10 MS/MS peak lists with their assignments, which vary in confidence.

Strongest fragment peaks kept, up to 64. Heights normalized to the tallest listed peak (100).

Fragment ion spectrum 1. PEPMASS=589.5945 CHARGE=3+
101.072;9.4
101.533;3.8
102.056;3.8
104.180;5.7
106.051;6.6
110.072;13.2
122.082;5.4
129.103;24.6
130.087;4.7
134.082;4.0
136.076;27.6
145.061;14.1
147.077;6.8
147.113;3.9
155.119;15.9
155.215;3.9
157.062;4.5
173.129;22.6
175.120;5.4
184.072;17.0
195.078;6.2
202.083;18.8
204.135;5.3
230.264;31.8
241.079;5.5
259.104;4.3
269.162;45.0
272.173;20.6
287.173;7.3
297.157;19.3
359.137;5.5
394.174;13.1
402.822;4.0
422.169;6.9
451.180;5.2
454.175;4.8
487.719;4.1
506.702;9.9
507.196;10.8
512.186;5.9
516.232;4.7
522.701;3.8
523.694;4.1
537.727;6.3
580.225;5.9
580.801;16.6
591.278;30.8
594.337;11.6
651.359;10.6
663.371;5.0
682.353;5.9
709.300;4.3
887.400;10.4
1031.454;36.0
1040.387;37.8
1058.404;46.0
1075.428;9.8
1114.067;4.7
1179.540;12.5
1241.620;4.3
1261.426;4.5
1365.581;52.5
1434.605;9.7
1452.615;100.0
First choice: GGSISGGGYGSGGGKHSSGGGS - 90%
Monoisotopic mass: 1765.7616 Da | Intensity explained: 40% | Bond coverage: 9 of 21 | Observed mass: 1765.762 Da | Specificity: one end was not made by the enzyme
Matched peaks:
101.072;9.4 = ?
101.533;3.8 = ?
102.056;3.8 = ?
104.180;5.7 = ?
106.051;6.6 = y1
110.072;13.2 = imm(H)
122.082;5.4 = ?
129.103;24.6 = ?
130.087;4.7 = ?
134.082;4.0 = ?
136.076;27.6 = imm(Y)
145.061;14.1 = y2-H2O
147.077;6.8 = ?
147.113;3.9 = ?
155.119;15.9 = ?
155.215;3.9 = ?
157.062;4.5 = ?
173.129;22.6 = ?
175.120;5.4 = ?
184.072;17.0 = b3-H2O
195.078;6.2 = ?
202.083;18.8 = b3
204.135;5.3 = ?
230.264;31.8 = ?
241.079;5.5 = ?
259.104;4.3 = y4-H2O
269.162;45.0 = ?
272.173;20.6 = ?
287.173;7.3 = ?
297.157;19.3 = b4-H2O
359.137;5.5 = ?
394.174;13.1 = ?
402.822;4.0 = ?
422.169;6.9 = ?
451.180;5.2 = y6
454.175;4.8 = ?
487.719;4.1 = y12++
506.702;9.9 = ?
507.196;10.8 = ?
512.186;5.9 = ?
516.232;4.7 = ?
522.701;3.8 = ?
523.694;4.1 = ?
537.727;6.3 = ?
580.225;5.9 = ?
580.801;16.6 = ?
591.278;30.8 = ?
594.337;11.6 = ?
651.359;10.6 = ?
663.371;5.0 = ?
682.353;5.9 = ?
709.300;4.3 = ?
887.400;10.4 = y11
1031.454;36.0 = y13
1040.387;37.8 = ?
1058.404;46.0 = ?
1075.428;9.8 = ?
1114.067;4.7 = ?
1179.540;12.5 = b15
1241.620;4.3 = ?
1261.426;4.5 = ?
1365.581;52.5 = y17
1434.605;9.7 = y18-H2O
1452.615;100.0 = y18

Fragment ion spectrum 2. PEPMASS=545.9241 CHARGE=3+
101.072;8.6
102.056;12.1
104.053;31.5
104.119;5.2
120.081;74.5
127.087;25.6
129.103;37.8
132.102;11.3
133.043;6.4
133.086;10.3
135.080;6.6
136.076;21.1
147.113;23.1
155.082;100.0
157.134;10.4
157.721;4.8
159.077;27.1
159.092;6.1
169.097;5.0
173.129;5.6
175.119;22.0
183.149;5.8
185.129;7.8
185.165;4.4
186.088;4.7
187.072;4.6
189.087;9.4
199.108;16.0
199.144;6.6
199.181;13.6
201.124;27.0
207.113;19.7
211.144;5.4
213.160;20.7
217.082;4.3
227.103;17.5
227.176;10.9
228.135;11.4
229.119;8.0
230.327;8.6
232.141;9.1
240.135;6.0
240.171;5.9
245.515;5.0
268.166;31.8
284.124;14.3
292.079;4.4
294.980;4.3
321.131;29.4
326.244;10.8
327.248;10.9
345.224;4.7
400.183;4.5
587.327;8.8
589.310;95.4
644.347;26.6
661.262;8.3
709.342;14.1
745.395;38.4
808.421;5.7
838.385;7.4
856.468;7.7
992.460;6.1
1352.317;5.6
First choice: DTGNLC[Carbamidomethyl]MVTGGANLGR - 98%
Monoisotopic mass: 1634.7505 Da | Intensity explained: 17% | Bond coverage: 8 of 15 | Observed mass: 1634.750 Da | Specificity: one end was not made by the enzyme
Matched peaks:
101.072;8.6 = ?
102.056;12.1 = ?
104.053;31.5 = imm(M)
104.119;5.2 = ?
120.081;74.5 = ?
127.087;25.6 = ?
129.103;37.8 = ?
132.102;11.3 = ?
133.043;6.4 = imm(C(cam))
133.086;10.3 = ?
135.080;6.6 = ?
136.076;21.1 = ?
147.113;23.1 = ?
155.082;100.0 = ?
157.134;10.4 = ?
157.721;4.8 = ?
159.077;27.1 = ?
159.092;6.1 = ?
169.097;5.0 = ?
173.129;5.6 = ?
175.119;22.0 = y1
183.149;5.8 = ?
185.129;7.8 = ?
185.165;4.4 = ?
186.088;4.7 = ?
187.072;4.6 = ?
189.087;9.4 = a2
199.108;16.0 = ?
199.144;6.6 = ?
199.181;13.6 = ?
201.124;27.0 = ?
207.113;19.7 = ?
211.144;5.4 = ?
213.160;20.7 = ?
217.082;4.3 = b2
227.103;17.5 = ?
227.176;10.9 = ?
228.135;11.4 = ?
229.119;8.0 = ?
230.327;8.6 = ?
232.141;9.1 = y2
240.135;6.0 = ?
240.171;5.9 = ?
245.515;5.0 = ?
268.166;31.8 = ?
284.124;14.3 = ?
292.079;4.4 = ?
294.980;4.3 = ?
321.131;29.4 = ?
326.244;10.8 = ?
327.248;10.9 = ?
345.224;4.7 = y3
400.183;4.5 = ?
587.327;8.8 = y6
589.310;95.4 = ?
644.347;26.6 = y7
661.262;8.3 = b6
709.342;14.1 = ?
745.395;38.4 = y8
808.421;5.7 = ?
838.385;7.4 = ?
856.468;7.7 = ?
992.460;6.1 = ?
1352.317;5.6 = ?

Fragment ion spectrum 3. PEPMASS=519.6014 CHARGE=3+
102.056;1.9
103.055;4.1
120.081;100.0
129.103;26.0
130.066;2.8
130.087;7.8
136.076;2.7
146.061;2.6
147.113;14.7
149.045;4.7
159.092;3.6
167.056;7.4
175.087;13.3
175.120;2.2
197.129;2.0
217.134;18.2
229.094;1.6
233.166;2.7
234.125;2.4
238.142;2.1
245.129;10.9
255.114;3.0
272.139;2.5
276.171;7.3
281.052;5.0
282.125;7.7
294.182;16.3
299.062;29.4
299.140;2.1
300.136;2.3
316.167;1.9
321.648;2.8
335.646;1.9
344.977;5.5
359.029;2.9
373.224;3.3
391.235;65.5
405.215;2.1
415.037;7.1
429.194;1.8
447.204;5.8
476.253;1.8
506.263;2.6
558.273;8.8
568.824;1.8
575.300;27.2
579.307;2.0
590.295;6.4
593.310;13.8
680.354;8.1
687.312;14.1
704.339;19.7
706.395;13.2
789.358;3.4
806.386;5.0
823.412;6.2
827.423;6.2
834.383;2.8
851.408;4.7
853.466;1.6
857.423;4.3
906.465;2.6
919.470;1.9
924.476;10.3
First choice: FKEANNFLW[Oxidation]PFK - 90%
Monoisotopic mass: 1555.7823 Da | Intensity explained: 70% | Bond coverage: 10 of 11 | Observed mass: 1555.782 Da
Matched peaks:
102.056;1.9 = imm(E)
103.055;4.1 = ?
120.081;100.0 = imm(F)
129.103;26.0 = y1-H2O
130.066;2.8 = ?
130.087;7.8 = y1-NH3
136.076;2.7 = ?
146.061;2.6 = ?
147.113;14.7 = y1
149.045;4.7 = ?
159.092;3.6 = imm(W)
167.056;7.4 = ?
175.087;13.3 = ?
175.120;2.2 = ?
197.129;2.0 = ?
217.134;18.2 = int. PF-CO
229.094;1.6 = int. NN
233.166;2.7 = ?
234.125;2.4 = ?
238.142;2.1 = ?
245.129;10.9 = int. PF
255.114;3.0 = ?
272.139;2.5 = int. W[Oxidation]P-CO
276.171;7.3 = b2
281.052;5.0 = ?
282.125;7.7 = ?
294.182;16.3 = y2
299.062;29.4 = ?
299.140;2.1 = ?
300.136;2.3 = int. W[Oxidation]P
316.167;1.9 = int. LW[Oxidation]
321.648;2.8 = ?
335.646;1.9 = ?
344.977;5.5 = ?
359.029;2.9 = ?
373.224;3.3 = y3-H2O
391.235;65.5 = y3
405.215;2.1 = b3
415.037;7.1 = ?
429.194;1.8 = ?
447.204;5.8 = int. W[Oxidation]PF
476.253;1.8 = b4
506.263;2.6 = ?
558.273;8.8 = ?
568.824;1.8 = ?
575.300;27.2 = y4-H2O
579.307;2.0 = ?
590.295;6.4 = b5
593.310;13.8 = y4
680.354;8.1 = ?
687.312;14.1 = b6-NH3
704.339;19.7 = b6
706.395;13.2 = y5
789.358;3.4 = ?
806.386;5.0 = ?
823.412;6.2 = a7
827.423;6.2 = ?
834.383;2.8 = b7-NH3
851.408;4.7 = b7
853.466;1.6 = y6
857.423;4.3 = ?
906.465;2.6 = ?
919.470;1.9 = ?
924.476;10.3 = ?

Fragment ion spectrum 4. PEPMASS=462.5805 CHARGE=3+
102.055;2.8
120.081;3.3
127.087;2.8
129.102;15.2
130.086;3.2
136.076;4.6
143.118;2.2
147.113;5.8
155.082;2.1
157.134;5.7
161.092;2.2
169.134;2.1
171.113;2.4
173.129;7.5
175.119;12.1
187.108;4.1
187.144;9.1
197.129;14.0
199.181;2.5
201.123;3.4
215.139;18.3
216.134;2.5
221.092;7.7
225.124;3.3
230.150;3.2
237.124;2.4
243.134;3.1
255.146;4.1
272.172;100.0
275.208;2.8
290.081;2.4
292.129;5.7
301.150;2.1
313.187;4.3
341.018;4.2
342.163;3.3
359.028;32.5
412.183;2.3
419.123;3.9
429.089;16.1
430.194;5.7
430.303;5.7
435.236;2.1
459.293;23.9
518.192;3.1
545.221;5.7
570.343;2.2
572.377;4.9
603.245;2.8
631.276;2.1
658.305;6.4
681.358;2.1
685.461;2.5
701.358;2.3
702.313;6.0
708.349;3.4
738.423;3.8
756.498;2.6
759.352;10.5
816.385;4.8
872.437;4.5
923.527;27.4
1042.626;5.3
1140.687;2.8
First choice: ELLTLDEK[Carbamidomethyl]DPR - 25% / ELLTLDEKD[Carbamidomethyl]PR - 25% / ELLTLDE[Carbamidomethyl]KDPR - 25% / something unlisted - 25%
Observed mass: 1384.720 Da
Matched peaks under the best match:
102.055;2.8 = a1
120.081;3.3 = ?
127.087;2.8 = ?
129.102;15.2 = ?
130.086;3.2 = ?
136.076;4.6 = ?
143.118;2.2 = ?
147.113;5.8 = ?
155.082;2.1 = ?
157.134;5.7 = ?
161.092;2.2 = ?
169.134;2.1 = ?
171.113;2.4 = ?
173.129;7.5 = ?
175.119;12.1 = y1
187.108;4.1 = ?
187.144;9.1 = ?
197.129;14.0 = ?
199.181;2.5 = ?
201.123;3.4 = ?
215.139;18.3 = a2
216.134;2.5 = ?
221.092;7.7 = ?
225.124;3.3 = b2-H2O
230.150;3.2 = ?
237.124;2.4 = ?
243.134;3.1 = b2
255.146;4.1 = y2-NH3
272.172;100.0 = y2
275.208;2.8 = ?
290.081;2.4 = ?
292.129;5.7 = ?
301.150;2.1 = ?
313.187;4.3 = ?
341.018;4.2 = ?
342.163;3.3 = ?
359.028;32.5 = ?
412.183;2.3 = int. DEK[Carbamidomethyl]-H2O
419.123;3.9 = ?
429.089;16.1 = ?
430.194;5.7 = int. DEK[Carbamidomethyl]
430.303;5.7 = ?
435.236;2.1 = ?
459.293;23.9 = ?
518.192;3.1 = ?
545.221;5.7 = int. DEK[Carbamidomethyl]D
570.343;2.2 = ?
572.377;4.9 = ?
603.245;2.8 = ?
631.276;2.1 = ?
658.305;6.4 = ?
681.358;2.1 = ?
685.461;2.5 = ?
701.358;2.3 = y5
702.313;6.0 = ?
708.349;3.4 = ?
738.423;3.8 = ?
756.498;2.6 = ?
759.352;10.5 = ?
816.385;4.8 = y6
872.437;4.5 = ?
923.527;27.4 = ?
1042.626;5.3 = ?
1140.687;2.8 = ?

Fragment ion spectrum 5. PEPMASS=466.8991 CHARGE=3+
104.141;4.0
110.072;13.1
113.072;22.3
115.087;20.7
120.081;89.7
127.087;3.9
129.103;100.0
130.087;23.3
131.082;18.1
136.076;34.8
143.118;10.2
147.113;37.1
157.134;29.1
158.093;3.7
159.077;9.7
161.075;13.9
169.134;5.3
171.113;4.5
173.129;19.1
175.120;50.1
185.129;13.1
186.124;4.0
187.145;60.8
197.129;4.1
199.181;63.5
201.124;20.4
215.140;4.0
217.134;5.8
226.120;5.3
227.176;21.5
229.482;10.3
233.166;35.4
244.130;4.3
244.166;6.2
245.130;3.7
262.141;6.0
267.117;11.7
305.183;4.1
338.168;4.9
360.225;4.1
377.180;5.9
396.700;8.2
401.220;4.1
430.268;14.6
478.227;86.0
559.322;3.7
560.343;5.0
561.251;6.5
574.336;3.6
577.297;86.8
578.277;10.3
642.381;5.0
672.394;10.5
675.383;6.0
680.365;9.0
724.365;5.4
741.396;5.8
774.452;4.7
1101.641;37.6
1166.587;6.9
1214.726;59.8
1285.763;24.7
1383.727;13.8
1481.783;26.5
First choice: MK[Carbamidomethyl]FNPFVTSDR - 50% / [Carbamidomethyl]-MKFNPFVTSDR - 20% / something unlisted - 30%
Observed mass: 1397.675 Da
Matched peaks under the best match:
104.141;4.0 = ?
110.072;13.1 = ?
113.072;22.3 = ?
115.087;20.7 = ?
120.081;89.7 = imm(F)
127.087;3.9 = ?
129.103;100.0 = ?
130.087;23.3 = ?
131.082;18.1 = ?
136.076;34.8 = ?
143.118;10.2 = ?
147.113;37.1 = ?
157.134;29.1 = ?
158.093;3.7 = y1-NH3
159.077;9.7 = ?
161.075;13.9 = ?
169.134;5.3 = ?
171.113;4.5 = ?
173.129;19.1 = ?
175.120;50.1 = y1
185.129;13.1 = ?
186.124;4.0 = ?
187.145;60.8 = ?
197.129;4.1 = ?
199.181;63.5 = ?
201.124;20.4 = ?
215.140;4.0 = ?
217.134;5.8 = ?
226.120;5.3 = ?
227.176;21.5 = ?
229.482;10.3 = ?
233.166;35.4 = ?
244.130;4.3 = ?
244.166;6.2 = ?
245.130;3.7 = ?
262.141;6.0 = ?
267.117;11.7 = ?
305.183;4.1 = ?
338.168;4.9 = b5++
360.225;4.1 = ?
377.180;5.9 = y3
396.700;8.2 = ?
401.220;4.1 = ?
430.268;14.6 = ?
478.227;86.0 = y4
559.322;3.7 = ?
560.343;5.0 = ?
561.251;6.5 = b4-NH3
574.336;3.6 = ?
577.297;86.8 = y5
578.277;10.3 = b4
642.381;5.0 = ?
672.394;10.5 = ?
675.383;6.0 = ?
680.365;9.0 = ?
724.365;5.4 = y6
741.396;5.8 = ?
774.452;4.7 = ?
1101.641;37.6 = ?
1166.587;6.9 = ?
1214.726;59.8 = ?
1285.763;24.7 = ?
1383.727;13.8 = ?
1481.783;26.5 = ?

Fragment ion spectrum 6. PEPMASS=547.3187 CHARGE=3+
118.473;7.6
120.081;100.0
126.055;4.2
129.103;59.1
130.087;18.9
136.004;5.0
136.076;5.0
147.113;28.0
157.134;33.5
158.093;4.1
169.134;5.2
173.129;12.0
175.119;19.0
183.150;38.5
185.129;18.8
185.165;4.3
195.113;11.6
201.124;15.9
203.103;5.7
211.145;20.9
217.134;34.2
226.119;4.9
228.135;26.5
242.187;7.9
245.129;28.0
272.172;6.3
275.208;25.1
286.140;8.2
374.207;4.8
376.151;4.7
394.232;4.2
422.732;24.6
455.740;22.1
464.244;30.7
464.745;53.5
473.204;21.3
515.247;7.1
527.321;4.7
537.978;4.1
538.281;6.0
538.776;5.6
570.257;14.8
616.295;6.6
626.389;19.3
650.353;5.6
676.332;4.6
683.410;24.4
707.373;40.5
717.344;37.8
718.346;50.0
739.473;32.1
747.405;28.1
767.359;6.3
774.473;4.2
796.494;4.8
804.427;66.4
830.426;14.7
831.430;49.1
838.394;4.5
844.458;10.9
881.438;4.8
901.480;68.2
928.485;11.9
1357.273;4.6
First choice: LKVLD[Carbamidomethyl]GIPPPYDKK - 60% / LKVLDGIPPPYD[Carbamidomethyl]KK - 5% / something unlisted - 35%
Observed mass: 1638.934 Da
Matched peaks under the best match:
118.473;7.6 = ?
120.081;100.0 = ?
126.055;4.2 = ?
129.103;59.1 = y1-H2O
130.087;18.9 = y1-NH3
136.004;5.0 = ?
136.076;5.0 = imm(Y)
147.113;28.0 = y1
157.134;33.5 = ?
158.093;4.1 = ?
169.134;5.2 = ?
173.129;12.0 = ?
175.119;19.0 = ?
183.150;38.5 = ?
185.129;18.8 = ?
185.165;4.3 = ?
195.113;11.6 = ?
201.124;15.9 = ?
203.103;5.7 = ?
211.145;20.9 = ?
217.134;34.2 = ?
226.119;4.9 = ?
228.135;26.5 = ?
242.187;7.9 = b2
245.129;28.0 = ?
272.172;6.3 = ?
275.208;25.1 = y2
286.140;8.2 = ?
374.207;4.8 = y6++
376.151;4.7 = ?
394.232;4.2 = ?
422.732;24.6 = y7++
455.740;22.1 = ?
464.244;30.7 = ?
464.745;53.5 = ?
473.204;21.3 = ?
515.247;7.1 = ?
527.321;4.7 = ?
537.978;4.1 = ?
538.281;6.0 = ?
538.776;5.6 = ?
570.257;14.8 = ?
616.295;6.6 = ?
626.389;19.3 = b5
650.353;5.6 = y5
676.332;4.6 = ?
683.410;24.4 = b6
707.373;40.5 = ?
717.344;37.8 = ?
718.346;50.0 = ?
739.473;32.1 = ?
747.405;28.1 = y6
767.359;6.3 = ?
774.473;4.2 = ?
796.494;4.8 = b7
804.427;66.4 = ?
830.426;14.7 = ?
831.430;49.1 = ?
838.394;4.5 = ?
844.458;10.9 = y7
881.438;4.8 = ?
901.480;68.2 = ?
928.485;11.9 = ?
1357.273;4.6 = ?

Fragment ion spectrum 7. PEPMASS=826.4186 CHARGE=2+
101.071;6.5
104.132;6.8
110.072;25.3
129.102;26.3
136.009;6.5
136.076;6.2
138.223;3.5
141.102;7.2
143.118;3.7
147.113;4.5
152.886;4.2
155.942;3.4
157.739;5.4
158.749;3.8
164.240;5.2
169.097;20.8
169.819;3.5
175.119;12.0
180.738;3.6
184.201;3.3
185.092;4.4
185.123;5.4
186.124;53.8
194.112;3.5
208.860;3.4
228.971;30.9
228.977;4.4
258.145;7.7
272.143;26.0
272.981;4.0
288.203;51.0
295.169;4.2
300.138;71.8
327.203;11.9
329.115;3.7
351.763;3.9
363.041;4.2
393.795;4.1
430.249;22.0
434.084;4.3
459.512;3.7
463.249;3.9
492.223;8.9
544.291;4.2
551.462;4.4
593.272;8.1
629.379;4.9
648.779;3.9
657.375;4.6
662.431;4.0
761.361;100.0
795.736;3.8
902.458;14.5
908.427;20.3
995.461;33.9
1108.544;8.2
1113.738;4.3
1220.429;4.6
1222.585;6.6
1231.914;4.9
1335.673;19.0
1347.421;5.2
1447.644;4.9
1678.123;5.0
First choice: MK[Carbamidomethyl]LNISFPATGC[Carbamidomethyl]QK - 40% / M[Carbamidomethyl]KLNISFPATGC[Carbamidomethyl]QK - 20% / [Carbamidomethyl]-MKLNISFPATGC[Carbamidomethyl]QK - 15% / something unlisted - 25%
Observed mass: 1650.823 Da
Matched peaks under the best match:
101.071;6.5 = imm(Q)
104.132;6.8 = ?
110.072;25.3 = ?
129.102;26.3 = y1-H2O
136.009;6.5 = ?
136.076;6.2 = ?
138.223;3.5 = ?
141.102;7.2 = int. PA-CO
143.118;3.7 = ?
147.113;4.5 = y1
152.886;4.2 = ?
155.942;3.4 = ?
157.739;5.4 = ?
158.749;3.8 = ?
164.240;5.2 = ?
169.097;20.8 = int. PA
169.819;3.5 = ?
175.119;12.0 = ?
180.738;3.6 = ?
184.201;3.3 = ?
185.092;4.4 = ?
185.123;5.4 = ?
186.124;53.8 = ?
194.112;3.5 = ?
208.860;3.4 = ?
228.971;30.9 = ?
228.977;4.4 = ?
258.145;7.7 = y2-NH3
272.143;26.0 = ?
272.981;4.0 = ?
288.203;51.0 = ?
295.169;4.2 = ?
300.138;71.8 = b2-NH3
327.203;11.9 = ?
329.115;3.7 = ?
351.763;3.9 = ?
363.041;4.2 = ?
393.795;4.1 = ?
430.249;22.0 = b3
434.084;4.3 = ?
459.512;3.7 = ?
463.249;3.9 = ?
492.223;8.9 = y4
544.291;4.2 = b4
551.462;4.4 = ?
593.272;8.1 = y5
629.379;4.9 = a5
648.779;3.9 = ?
657.375;4.6 = b5
662.431;4.0 = ?
761.361;100.0 = y7
795.736;3.8 = ?
902.458;14.5 = ?
908.427;20.3 = y8
995.461;33.9 = y9
1108.544;8.2 = y10
1113.738;4.3 = ?
1220.429;4.6 = ?
1222.585;6.6 = y11
1231.914;4.9 = ?
1335.673;19.0 = y12
1347.421;5.2 = ?
1447.644;4.9 = ?
1678.123;5.0 = ?

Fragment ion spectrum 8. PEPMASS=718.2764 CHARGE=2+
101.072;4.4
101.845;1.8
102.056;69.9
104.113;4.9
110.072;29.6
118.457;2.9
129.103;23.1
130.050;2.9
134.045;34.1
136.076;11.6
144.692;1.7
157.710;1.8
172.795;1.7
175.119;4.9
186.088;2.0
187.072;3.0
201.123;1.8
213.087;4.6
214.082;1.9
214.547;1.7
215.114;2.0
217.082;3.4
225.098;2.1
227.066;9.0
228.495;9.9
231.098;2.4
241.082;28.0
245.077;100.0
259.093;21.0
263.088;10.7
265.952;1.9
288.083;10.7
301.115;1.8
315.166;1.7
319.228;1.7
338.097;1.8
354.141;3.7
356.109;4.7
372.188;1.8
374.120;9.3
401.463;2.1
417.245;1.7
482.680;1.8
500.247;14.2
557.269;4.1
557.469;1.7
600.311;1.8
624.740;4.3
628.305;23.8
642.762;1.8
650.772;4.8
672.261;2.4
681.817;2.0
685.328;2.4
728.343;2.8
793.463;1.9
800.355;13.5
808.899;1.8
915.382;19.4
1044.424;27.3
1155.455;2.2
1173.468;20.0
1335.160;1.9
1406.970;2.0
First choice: KGQ[Deamidated]GGAGAGDDEEED - 98%
Monoisotopic mass: 1434.5383 Da | Intensity explained: 71% | Bond coverage: 11 of 14 | Observed mass: 1434.538 Da
Matched peaks:
101.072;4.4 = ?
101.845;1.8 = ?
102.056;69.9 = imm(E)
104.113;4.9 = ?
110.072;29.6 = ?
118.457;2.9 = ?
129.103;23.1 = ?
130.050;2.9 = ?
134.045;34.1 = y1
136.076;11.6 = ?
144.692;1.7 = ?
157.710;1.8 = ?
172.795;1.7 = ?
175.119;4.9 = ?
186.088;2.0 = int. GGA
187.072;3.0 = int. GQ[Deamidated]
201.123;1.8 = ?
213.087;4.6 = ?
214.082;1.9 = ?
214.547;1.7 = ?
215.114;2.0 = ?
217.082;3.4 = ?
225.098;2.1 = ?
227.066;9.0 = ?
228.495;9.9 = ?
231.098;2.4 = int. EE-CO
241.082;28.0 = int. EE-H2O
245.077;100.0 = y2-H2O
259.093;21.0 = int. EE
263.088;10.7 = y2
265.952;1.9 = ?
288.083;10.7 = int. GDD
301.115;1.8 = int. GQ[Deamidated]GG
315.166;1.7 = b3
319.228;1.7 = ?
338.097;1.8 = ?
354.141;3.7 = ?
356.109;4.7 = ?
372.188;1.8 = b4
374.120;9.3 = y3-H2O
401.463;2.1 = ?
417.245;1.7 = ?
482.680;1.8 = ?
500.247;14.2 = b6
557.269;4.1 = b7
557.469;1.7 = ?
600.311;1.8 = a8
624.740;4.3 = ?
628.305;23.8 = b8
642.762;1.8 = ?
650.772;4.8 = ?
672.261;2.4 = ?
681.817;2.0 = ?
685.328;2.4 = b9
728.343;2.8 = ?
793.463;1.9 = ?
800.355;13.5 = b10
808.899;1.8 = ?
915.382;19.4 = b11
1044.424;27.3 = b12
1155.455;2.2 = b13-H2O
1173.468;20.0 = b13
1335.160;1.9 = ?
1406.970;2.0 = ?

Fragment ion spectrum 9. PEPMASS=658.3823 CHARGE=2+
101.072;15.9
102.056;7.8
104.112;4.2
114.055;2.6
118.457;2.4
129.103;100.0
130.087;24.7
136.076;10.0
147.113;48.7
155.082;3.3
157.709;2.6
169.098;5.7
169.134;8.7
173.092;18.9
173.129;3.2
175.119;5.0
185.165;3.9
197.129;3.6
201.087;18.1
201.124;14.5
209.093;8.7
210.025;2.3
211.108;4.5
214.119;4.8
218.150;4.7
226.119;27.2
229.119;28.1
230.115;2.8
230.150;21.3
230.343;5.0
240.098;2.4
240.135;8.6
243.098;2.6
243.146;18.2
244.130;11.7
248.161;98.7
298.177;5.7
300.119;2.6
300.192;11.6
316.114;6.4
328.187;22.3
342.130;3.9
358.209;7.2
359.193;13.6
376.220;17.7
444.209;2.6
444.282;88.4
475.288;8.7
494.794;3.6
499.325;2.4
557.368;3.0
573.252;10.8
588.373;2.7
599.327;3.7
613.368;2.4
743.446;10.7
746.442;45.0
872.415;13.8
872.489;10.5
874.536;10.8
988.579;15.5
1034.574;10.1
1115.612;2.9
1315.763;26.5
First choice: [Formyl]-SLVNKGTLVQTK - 90%
Monoisotopic mass: 1314.7507 Da | Intensity explained: 62% | Bond coverage: 9 of 11 | Observed mass: 1314.750 Da
Matched peaks:
101.072;15.9 = imm(Q)
102.056;7.8 = ?
104.112;4.2 = ?
114.055;2.6 = ?
118.457;2.4 = ?
129.103;100.0 = y1-H2O
130.087;24.7 = y1-NH3
136.076;10.0 = ?
147.113;48.7 = y1
155.082;3.3 = ?
157.709;2.6 = ?
169.098;5.7 = ?
169.134;8.7 = ?
173.092;18.9 = ?
173.129;3.2 = ?
175.119;5.0 = ?
185.165;3.9 = ?
197.129;3.6 = ?
201.087;18.1 = ?
201.124;14.5 = a2
209.093;8.7 = ?
210.025;2.3 = ?
211.108;4.5 = b2-H2O
214.119;4.8 = int. VN
218.150;4.7 = ?
226.119;27.2 = ?
229.119;28.1 = b2
230.115;2.8 = int. QT
230.150;21.3 = y2-H2O
230.343;5.0 = ?
240.098;2.4 = ?
240.135;8.6 = ?
243.098;2.6 = ?
243.146;18.2 = int. NK
244.130;11.7 = ?
248.161;98.7 = y2
298.177;5.7 = ?
300.119;2.6 = ?
300.192;11.6 = a3
316.114;6.4 = ?
328.187;22.3 = b3
342.130;3.9 = ?
358.209;7.2 = y3-H2O
359.193;13.6 = y3-NH3
376.220;17.7 = y3
444.209;2.6 = ?
444.282;88.4 = ?
475.288;8.7 = y4
494.794;3.6 = y9++
499.325;2.4 = ?
557.368;3.0 = ?
573.252;10.8 = ?
588.373;2.7 = y5
599.327;3.7 = ?
613.368;2.4 = ?
743.446;10.7 = ?
746.442;45.0 = y7
872.415;13.8 = ?
872.489;10.5 = ?
874.536;10.8 = y8
988.579;15.5 = y9
1034.574;10.1 = ?
1115.612;2.9 = ?
1315.763;26.5 = precursor

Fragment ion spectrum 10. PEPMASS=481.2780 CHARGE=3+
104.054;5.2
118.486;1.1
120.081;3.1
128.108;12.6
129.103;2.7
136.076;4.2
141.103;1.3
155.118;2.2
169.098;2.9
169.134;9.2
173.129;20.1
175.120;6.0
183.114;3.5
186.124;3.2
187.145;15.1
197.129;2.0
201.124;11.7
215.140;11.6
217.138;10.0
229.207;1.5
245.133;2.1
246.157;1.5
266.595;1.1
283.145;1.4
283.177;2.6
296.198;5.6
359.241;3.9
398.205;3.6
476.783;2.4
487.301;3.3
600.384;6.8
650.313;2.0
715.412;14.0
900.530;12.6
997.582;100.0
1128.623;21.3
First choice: VTIMPK[Carbamidomethyl]DIQLAR - 75% / something unlisted - 25%
Observed mass: 1440.812 Da
Matched peaks:
104.054;5.2 = imm(M)
118.486;1.1 = ?
120.081;3.1 = ?
128.108;12.6 = ?
129.103;2.7 = ?
136.076;4.2 = ?
141.103;1.3 = ?
155.118;2.2 = ?
169.098;2.9 = ?
169.134;9.2 = ?
173.129;20.1 = a2
175.120;6.0 = y1
183.114;3.5 = b2-H2O
186.124;3.2 = ?
187.145;15.1 = int. TI-CO
197.129;2.0 = int. TI-H2O
201.124;11.7 = b2
215.140;11.6 = int. TI
217.138;10.0 = int. IM-CO
229.207;1.5 = ?
245.133;2.1 = int. IM
246.157;1.5 = y2
266.595;1.1 = ?
283.145;1.4 = ?
283.177;2.6 = int. PK[Carbamidomethyl]
296.198;5.6 = b3-H2O
359.241;3.9 = y3
398.205;3.6 = int. PK[Carbamidomethyl]D
476.783;2.4 = ?
487.301;3.3 = y4
600.384;6.8 = y5
650.313;2.0 = ?
715.412;14.0 = y6
900.530;12.6 = y7
997.582;100.0 = y8
1128.623;21.3 = y9

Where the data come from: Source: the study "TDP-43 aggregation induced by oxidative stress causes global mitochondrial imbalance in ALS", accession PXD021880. Source species: Mus musculus. Enzyme used for proteolysis: trypsin. Instrument = Q Exactive HF. Fragment peaks have been charge-reduced to 1+ wherever their charge could be determined.